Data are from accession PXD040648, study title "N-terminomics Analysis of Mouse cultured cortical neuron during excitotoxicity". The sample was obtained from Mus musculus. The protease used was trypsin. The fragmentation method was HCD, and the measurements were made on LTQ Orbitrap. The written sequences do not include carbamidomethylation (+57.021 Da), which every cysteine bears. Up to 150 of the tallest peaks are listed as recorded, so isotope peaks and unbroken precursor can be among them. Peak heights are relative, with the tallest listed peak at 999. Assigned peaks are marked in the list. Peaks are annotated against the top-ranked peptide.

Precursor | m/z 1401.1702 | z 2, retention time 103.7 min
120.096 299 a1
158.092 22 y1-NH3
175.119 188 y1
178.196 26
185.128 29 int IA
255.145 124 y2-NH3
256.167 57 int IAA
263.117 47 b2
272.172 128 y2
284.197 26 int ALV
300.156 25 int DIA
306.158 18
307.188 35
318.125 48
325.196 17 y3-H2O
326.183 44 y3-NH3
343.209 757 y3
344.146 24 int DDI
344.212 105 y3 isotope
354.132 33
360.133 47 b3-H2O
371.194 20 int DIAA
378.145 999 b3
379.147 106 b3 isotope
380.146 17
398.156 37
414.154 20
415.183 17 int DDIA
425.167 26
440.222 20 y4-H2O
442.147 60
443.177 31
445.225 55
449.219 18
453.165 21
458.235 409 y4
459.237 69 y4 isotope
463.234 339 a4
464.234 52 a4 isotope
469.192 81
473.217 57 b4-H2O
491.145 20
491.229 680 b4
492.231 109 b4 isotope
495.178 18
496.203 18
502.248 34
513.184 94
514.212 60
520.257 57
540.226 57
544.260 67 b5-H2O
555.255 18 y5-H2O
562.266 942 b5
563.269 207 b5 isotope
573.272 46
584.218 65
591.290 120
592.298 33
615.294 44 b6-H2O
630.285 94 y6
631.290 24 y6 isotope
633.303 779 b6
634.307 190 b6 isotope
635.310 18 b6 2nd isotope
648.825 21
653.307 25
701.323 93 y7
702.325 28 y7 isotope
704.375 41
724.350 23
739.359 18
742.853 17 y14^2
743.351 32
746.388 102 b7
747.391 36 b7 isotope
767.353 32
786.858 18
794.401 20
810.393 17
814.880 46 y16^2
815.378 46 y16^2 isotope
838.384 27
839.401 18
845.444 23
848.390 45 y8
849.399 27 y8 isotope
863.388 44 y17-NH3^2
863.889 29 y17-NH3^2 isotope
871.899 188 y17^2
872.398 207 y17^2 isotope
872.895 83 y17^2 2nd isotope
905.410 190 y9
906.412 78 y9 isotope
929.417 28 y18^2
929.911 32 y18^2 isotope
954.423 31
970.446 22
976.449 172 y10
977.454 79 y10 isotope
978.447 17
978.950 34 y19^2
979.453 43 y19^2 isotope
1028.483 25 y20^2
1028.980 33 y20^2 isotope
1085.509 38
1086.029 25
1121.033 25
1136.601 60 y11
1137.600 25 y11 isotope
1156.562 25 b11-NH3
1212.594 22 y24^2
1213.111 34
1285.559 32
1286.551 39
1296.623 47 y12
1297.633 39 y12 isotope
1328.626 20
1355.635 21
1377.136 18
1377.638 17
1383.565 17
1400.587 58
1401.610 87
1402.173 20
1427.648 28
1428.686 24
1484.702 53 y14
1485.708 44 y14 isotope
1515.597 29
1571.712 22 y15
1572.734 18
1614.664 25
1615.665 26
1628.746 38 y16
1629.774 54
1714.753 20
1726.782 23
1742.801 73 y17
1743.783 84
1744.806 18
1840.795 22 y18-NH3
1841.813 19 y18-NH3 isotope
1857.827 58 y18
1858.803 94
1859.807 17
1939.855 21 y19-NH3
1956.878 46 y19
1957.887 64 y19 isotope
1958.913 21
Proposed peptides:
- (+32.06)-DDDIAALVVDNGSGMCK(+32.06)AGFAGDDAPR	90%
Calculated monoisotopic mass: 2800.3248 Da
Error: +0.4 ppm
Bonds covered: 23 of 26
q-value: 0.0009
From protein: Actin, cytoplasmic 1 (Actb, P60710)
Residues: 2-28
Species: Mus musculus
Neutral mass: 2800.326 Da
Order taken from the database: D1-D2, G14-M15, G22-D23